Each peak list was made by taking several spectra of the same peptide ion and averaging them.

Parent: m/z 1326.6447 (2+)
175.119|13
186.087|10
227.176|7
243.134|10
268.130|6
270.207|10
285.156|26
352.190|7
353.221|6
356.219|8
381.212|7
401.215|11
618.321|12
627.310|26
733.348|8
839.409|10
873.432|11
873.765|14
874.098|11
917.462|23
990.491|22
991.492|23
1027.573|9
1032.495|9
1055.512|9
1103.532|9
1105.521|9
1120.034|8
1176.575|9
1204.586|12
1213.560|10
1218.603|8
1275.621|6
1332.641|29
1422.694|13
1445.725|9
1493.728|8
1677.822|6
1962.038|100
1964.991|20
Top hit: QGVLEEFGVTM[+15.9949]IGATADAIDKAEDR
Match probability: 99%
Chemical formula: C112H182N30O42S; Protein match: Carbamoyl phosphate synthase large chain (carB, P00968); Protein positions: 105-129
Peak assignments: [(175.12, "y1"), (186.09, "b2"), (268.13, "b3-17"), (285.16, "b3"), (381.21, "b4-17"), (618.32, "y5"), (733.35, "y6"), (917.46, "y8"), (1032.50, "y9"), (1103.53, "y10"), (1204.59, "y11"), (1275.62, "y12"), (1332.64, "y13"), (1445.73, "y14")]

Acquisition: Sample from Escherichia coli. Fragmented using HCD.